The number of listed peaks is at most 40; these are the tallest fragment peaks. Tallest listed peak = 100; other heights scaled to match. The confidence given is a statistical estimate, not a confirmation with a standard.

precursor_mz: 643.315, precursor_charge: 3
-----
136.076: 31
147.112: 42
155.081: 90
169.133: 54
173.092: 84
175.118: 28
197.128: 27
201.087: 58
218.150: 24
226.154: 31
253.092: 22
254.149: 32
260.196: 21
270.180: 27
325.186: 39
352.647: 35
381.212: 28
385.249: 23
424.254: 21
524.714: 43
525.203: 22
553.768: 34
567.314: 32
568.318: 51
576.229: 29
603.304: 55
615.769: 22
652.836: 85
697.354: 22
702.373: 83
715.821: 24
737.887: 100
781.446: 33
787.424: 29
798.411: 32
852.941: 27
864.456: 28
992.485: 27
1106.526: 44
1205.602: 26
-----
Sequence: HDWHQTGGEVTISVYAK [high]
Mods: none | Theoretical neutral mass: 1926.9224 Da | Backbone bonds with an ion: 9 of 16 | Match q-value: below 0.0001 | Source protein: Cysteine and histidine-rich domain-containing protein 1 (CHORDC1, Q9UHD1) | Residues: 232-248 | Stretches of unproven order: H1-D2, W3-H4, T6-E9, T11-I12, S13-V14
Peak assignments:
immonium Y 136.076
y1 147.112
y2 218.150
b2 253.092
b5^2 352.647
y3 381.212
b9^2 524.714
y5 567.314
b4 576.229
b11-H2O^2 615.769
b13-H2O^2 715.821
y7 781.446

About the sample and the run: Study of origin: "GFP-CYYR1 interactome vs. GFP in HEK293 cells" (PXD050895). This sample is of Homo sapiens origin. The sample: strain: HEK293; material: cell lysate; extract: GFP-Trap affinity pull-down. Protease for the digest: trypsin. MS/MS on Q Exactive HF-X, fragmentation by HCD.